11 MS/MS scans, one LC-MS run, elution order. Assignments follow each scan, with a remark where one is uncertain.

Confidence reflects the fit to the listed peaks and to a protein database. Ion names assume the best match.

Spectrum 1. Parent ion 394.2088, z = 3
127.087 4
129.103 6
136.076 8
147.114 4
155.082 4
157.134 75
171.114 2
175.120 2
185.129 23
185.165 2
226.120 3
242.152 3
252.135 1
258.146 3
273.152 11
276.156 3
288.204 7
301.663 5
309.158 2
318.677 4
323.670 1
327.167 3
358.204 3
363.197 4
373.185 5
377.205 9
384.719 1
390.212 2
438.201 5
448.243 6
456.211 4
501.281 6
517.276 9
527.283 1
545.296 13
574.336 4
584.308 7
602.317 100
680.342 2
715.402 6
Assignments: y1 = 175.120 | y2 = 288.204 | y5 = 517.276 | y6 = 680.342 | b3 = 373.185 | b4 = 501.281 | b5-H2O²⁺ = 323.670 | Imm-Y = 136.076
First choice: RTDKYGGDLR - 90%
Elemental formula: C49H81N17O17
Precursor mass error: +4.2 ppm
Measured neutral mass: 1179.605 Da
Residues whose order the peaks leave open: R1-D3, G6-D8
Likely also present: ALGPATEK [z=2] - y1 = 147.114 | b2 = 185.129 | b3 = 242.152 | y2 = 276.156 | y3 = 377.205 | y4 = 448.243 | y5 = 545.296 | y6 = 602.317 | y7 = 715.402

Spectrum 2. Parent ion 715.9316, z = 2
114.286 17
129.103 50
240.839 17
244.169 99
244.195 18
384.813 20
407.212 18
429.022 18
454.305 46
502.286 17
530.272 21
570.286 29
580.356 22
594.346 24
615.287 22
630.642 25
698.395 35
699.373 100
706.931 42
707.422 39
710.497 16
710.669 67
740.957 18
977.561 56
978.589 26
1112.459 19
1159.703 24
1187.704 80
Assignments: y2 = 244.169 | y4 = 454.305 | b8 = 977.561 | b10 = 1187.704 | b10²⁺ = 594.346 | y1-H2O = 129.103 | y10-H2O = 1159.703 | y10-H2O²⁺ = 580.356 | prec-H2O²⁺ = 706.931 | prec-NH3²⁺ = 707.422
First choice: RPQPLEQKPLPK - 60%
Measured neutral mass: 1429.849 Da

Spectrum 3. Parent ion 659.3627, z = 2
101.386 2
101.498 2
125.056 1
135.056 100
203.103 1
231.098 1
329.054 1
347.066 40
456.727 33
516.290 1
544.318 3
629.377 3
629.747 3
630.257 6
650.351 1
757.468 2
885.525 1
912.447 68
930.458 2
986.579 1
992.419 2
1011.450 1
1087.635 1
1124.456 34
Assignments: y4 = 516.290 | y5 = 629.377 | y6 = 757.468 | y7 = 885.525 | y8 = 986.579 | y9 = 1087.635 | y9²⁺ = 544.318 | b2 = 231.098 | a2 = 203.103 | prec-H2O²⁺ = 650.351
First choice: TETTQKLNNIR - 90%
Elemental formula: C54H96N18O20
Precursor mass error: +4.6 ppm
Measured neutral mass: 1316.711 Da
Residues whose order the peaks leave open: T1-E2, N8-R11

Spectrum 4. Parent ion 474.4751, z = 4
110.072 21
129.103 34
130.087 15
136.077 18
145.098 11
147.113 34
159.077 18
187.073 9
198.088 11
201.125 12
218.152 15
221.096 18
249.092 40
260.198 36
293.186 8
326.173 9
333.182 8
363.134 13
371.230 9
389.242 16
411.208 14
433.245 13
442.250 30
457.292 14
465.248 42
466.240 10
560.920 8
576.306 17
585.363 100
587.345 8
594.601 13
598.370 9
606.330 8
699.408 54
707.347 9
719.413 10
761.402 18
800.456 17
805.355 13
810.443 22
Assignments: y1 = 147.113 | y2 = 218.152 | y6 = 576.306 | y7 = 707.347 | y14²⁺ = 805.355 | y15³⁺ = 560.920 | y16³⁺ = 594.601 | y1-H2O = 129.103 | y1-NH3 = 130.087 | y2-NH3 = 201.125 | Imm-H = 110.072 | Imm-Y = 136.077
First choice: ITADTDRDHYMTAGEAK - 90%
Elemental formula: C78H123N23O30S
Precursor mass error: +9.8 ppm
Measured neutral mass: 1893.871 Da
Residues whose order the peaks leave open: D4-Y10, T12-E15
Likely also present: M[+15.9949]TNPVELK [z=2] - b2 = 249.092 | y2 = 260.198 | b3 = 363.134 | y3 = 389.242 | y5 = 585.363 | y6 = 699.408 | y7 = 800.456

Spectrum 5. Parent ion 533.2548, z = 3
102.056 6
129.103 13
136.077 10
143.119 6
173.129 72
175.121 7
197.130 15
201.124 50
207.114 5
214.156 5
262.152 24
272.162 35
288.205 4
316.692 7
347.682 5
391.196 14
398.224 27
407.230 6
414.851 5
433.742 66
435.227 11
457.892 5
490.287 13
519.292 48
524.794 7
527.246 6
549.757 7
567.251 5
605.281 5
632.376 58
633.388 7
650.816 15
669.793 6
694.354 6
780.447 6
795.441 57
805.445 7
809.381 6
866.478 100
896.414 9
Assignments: y5 = 694.354 | y5²⁺ = 347.682 | y6 = 809.381 | y7 = 896.414 | y9²⁺ = 549.757 | y1-H2O = 129.103 | y11-H2O²⁺ = 669.793 | a2 = 214.156 | prec-H2O³⁺ = 527.246 | Imm-E = 102.056
First choice: QIEETTSDFDREK - 90%
Elemental formula: C66H104N18O28
Precursor mass error: +9.9 ppm
Measured neutral mass: 1596.743 Da
Residues whose order the peaks leave open: Q1-E4, F9-K13
Likely also present: SLAYLKESR [z=2] - y1 = 175.121 | b2 = 201.124 | y2 = 262.152 | b3 = 272.162 | y3 = 391.196 | b4 = 435.227 | y4 = 519.292 | y5 = 632.376 | y6 = 795.441 | b7 = 805.445 | y7 = 866.478

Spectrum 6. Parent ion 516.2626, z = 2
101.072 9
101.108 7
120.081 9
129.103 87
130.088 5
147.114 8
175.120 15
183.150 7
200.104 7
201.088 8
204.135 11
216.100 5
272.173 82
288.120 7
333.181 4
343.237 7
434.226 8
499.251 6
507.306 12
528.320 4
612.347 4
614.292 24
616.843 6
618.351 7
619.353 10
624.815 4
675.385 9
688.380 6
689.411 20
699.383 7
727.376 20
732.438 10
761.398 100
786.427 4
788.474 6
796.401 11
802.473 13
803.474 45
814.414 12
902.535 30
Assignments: b5 = 614.292 | b6 = 727.376 | b7 = 814.414 | y2-H2O = 200.104 | y2-NH3 = 201.088 | y3-NH3 = 288.120 | b7-H2O = 796.401 | a6 = 699.383 | Imm-Q = 101.072
First choice: DNRVELSQA - 90%
Elemental formula: C41H70N14O17
Precursor mass error: +6.1 ppm
Measured neutral mass: 1030.511 Da
Residues whose order the peaks leave open: D1-E5, Q8-A9

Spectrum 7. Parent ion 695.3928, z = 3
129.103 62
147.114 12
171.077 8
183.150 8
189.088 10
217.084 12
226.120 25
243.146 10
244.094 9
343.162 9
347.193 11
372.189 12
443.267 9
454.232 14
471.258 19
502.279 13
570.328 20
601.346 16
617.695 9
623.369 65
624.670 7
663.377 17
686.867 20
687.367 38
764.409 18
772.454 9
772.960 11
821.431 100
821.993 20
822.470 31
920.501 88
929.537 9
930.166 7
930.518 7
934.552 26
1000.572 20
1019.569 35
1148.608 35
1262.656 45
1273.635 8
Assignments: y1 = 147.114 | y13²⁺ = 772.454 | y14²⁺ = 821.993 | y16²⁺ = 934.552 | y16³⁺ = 623.369 | b2 = 217.084 | y1-H2O = 129.103 | a2 = 189.088 | y13²⁺ isotope = 772.960
First choice: TDPQVETDQKEKLALLKK - 60%
Measured neutral mass: 2083.157 Da
Likely also present: KNEVVGYVAQAGR [z=2] - b2 = 243.146 | b3 = 372.189 | b4 = 471.258 | y5 = 502.279 | b5 = 570.328 | y6 = 601.346 | y7 = 764.409 | y8 = 821.431 | y9 = 920.501 | y10 = 1019.569 | y11 = 1148.608 | y12 = 1262.656

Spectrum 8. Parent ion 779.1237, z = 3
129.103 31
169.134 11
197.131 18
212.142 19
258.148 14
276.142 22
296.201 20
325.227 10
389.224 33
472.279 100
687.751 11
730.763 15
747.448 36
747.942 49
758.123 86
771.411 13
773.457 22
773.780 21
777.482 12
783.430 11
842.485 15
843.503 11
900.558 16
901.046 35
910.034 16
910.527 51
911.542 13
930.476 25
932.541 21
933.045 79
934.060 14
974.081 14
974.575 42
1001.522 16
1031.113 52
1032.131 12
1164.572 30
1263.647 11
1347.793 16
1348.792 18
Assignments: y4 = 472.279 | y7 = 783.430 | y8 = 911.542 | y13²⁺ = 747.448 | y16²⁺ = 910.034 | y17²⁺ = 974.081 | b2 = 276.142 | b3 = 389.224 | b7 = 842.485 | b16²⁺ = 932.541 | y1-H2O = 129.103 | y2-H2O = 258.148 | b2-CH4SO = 212.142 | b3-CH4SO = 325.227 | prec-NH3³⁺ = 773.457
First choice: M[+15.9949]KIKPLDDRVLVKPVDPVEK - 90%
Elemental formula: C105H183N27O30S
Precursor mass error: +6.3 ppm
Measured neutral mass: 2334.349 Da
Residues whose order the peaks leave open: M1-K2, P5-D7, D8-V12, P14-D16, P17-K20

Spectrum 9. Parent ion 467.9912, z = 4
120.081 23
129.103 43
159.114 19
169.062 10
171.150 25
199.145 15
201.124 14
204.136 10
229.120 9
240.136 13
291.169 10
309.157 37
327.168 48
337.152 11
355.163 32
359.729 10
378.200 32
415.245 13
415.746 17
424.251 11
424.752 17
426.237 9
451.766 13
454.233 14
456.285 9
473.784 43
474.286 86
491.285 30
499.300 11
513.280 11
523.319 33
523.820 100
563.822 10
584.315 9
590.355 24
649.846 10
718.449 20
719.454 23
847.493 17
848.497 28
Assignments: b4 = 513.280 | b5 = 584.315 | y1-H2O = 129.103 | Imm-F = 120.081
First choice: VRQEAFEGLYHTYQK - 60%
Measured neutral mass: 1867.936 Da

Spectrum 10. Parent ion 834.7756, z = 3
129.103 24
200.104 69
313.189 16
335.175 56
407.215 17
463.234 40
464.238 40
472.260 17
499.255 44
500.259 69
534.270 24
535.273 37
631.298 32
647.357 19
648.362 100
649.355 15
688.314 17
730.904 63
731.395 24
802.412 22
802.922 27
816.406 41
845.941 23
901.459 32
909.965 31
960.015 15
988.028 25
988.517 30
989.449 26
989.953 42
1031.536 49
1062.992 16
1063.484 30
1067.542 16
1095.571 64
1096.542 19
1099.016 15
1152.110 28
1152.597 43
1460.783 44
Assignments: y14 = 1460.783 | y14²⁺ = 730.904 | y16²⁺ = 845.941 | y17²⁺ = 909.965 | y19²⁺ = 988.028 | y20²⁺ = 1031.536 | y22²⁺ = 1095.571 | y23²⁺ = 1152.110 | b2 = 200.104 | b3 = 313.189 | y17-NH3²⁺ = 901.459
First choice: AQLGASGVQTEPGIFVEKAGDKSGR - 90%
Elemental formula: C107H176N32O37
Precursor mass error: +7.0 ppm
Measured neutral mass: 2501.305 Da
Residues whose order the peaks leave open: A1-Q2, G4-A5, G7-V8, T10-E11, P12-R25

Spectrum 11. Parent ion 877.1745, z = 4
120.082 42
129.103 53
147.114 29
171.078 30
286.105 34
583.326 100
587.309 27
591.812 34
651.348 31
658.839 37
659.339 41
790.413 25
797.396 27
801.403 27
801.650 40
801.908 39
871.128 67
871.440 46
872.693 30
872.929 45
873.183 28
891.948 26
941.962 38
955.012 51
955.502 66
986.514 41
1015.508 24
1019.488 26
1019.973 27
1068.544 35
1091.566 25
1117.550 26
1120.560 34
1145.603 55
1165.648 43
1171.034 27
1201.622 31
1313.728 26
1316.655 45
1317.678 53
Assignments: y1 = 147.114 | y6 = 651.348 | y11 = 1165.648 | y11²⁺ = 583.326 | y17²⁺ = 941.962 | y18²⁺ = 1015.508 | y20²⁺ = 1117.550 | y30⁴⁺ = 801.403 | b22²⁺ = 1171.034 | y1-H2O = 129.103 | b2-H2O = 171.078 | b3-H2O = 286.105 | prec-NH3⁴⁺ = 872.929 | Imm-F = 120.082 | y30⁴⁺ isotope = 801.650 | y30⁴⁺ 2nd isotope = 801.908 | prec-NH3⁴⁺ isotope = 873.183
First choice: STDPGSKDKGGELGFFTQNQMDPAFAKAAFSQK - 60%
Measured neutral mass: 3504.669 Da

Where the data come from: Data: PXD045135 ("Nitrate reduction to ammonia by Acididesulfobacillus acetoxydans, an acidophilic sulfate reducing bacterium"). The analysed material came from Acididesulfobacillus acetoxydans. Sample conditions: strain: DSM 29876; material: cells; medium: anoxic basal medium with glycerol and yeast extract; time: mid-exponential phase; treatment: sulfate as electron acceptor (20 mM sulfate). Cleaved with trypsin. Instrument: Orbitrap Exploris 480 (fragmentation by HCD).